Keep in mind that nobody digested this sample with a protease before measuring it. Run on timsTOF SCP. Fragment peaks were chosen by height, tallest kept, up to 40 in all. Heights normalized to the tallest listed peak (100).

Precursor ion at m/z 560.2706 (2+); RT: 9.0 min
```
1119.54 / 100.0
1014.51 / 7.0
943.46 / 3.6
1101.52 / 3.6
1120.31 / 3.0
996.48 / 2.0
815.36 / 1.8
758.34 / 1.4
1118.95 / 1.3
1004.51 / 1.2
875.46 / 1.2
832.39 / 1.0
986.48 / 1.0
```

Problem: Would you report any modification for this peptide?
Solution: No reportable modification.

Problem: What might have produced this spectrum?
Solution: DELRDEGKAS
Posterior probability: 0.99

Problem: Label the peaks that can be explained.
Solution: precursor 1119.54; b9 1014.51; b8 943.46; b9-18 996.48; b7 815.36; b6 758.34; y9 1004.51; y8 875.46; y9-18 986.48